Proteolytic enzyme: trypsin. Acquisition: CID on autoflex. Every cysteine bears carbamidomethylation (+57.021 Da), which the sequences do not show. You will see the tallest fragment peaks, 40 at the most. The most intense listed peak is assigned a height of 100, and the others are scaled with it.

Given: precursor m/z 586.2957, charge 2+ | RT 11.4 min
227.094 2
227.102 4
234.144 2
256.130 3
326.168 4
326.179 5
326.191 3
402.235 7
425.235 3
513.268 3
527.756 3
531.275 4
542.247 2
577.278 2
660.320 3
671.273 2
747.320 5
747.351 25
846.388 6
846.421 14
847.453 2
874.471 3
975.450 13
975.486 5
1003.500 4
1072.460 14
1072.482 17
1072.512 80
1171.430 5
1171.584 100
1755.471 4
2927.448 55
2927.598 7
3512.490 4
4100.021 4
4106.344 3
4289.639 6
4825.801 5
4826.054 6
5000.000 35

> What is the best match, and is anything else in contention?
VPEVSEEPASK [99%]

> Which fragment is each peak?
| m/z | ion |
|---|---|
| 234.14 | y2 |
| 256.13 | internal PAS |
| 326.17 | b3 |
| 402.24 | y4 |
| 425.24 | b4 |
| 513.27 | y5-H2O |
| 527.76 | y10-H2O^2 |
| 531.28 | y5 |
| 542.25 | internal PEVSE |
| 660.32 | y6 |
| 747.35 | y7 |
| 846.42 | y8 |
| 975.45 | y9 |
| 1072.51 | y10 |
| 1171.58 | p |

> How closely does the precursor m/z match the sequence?
Theoretical m/z = 586.2957, thus error = 0.0 ppm.

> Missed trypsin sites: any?
Zero.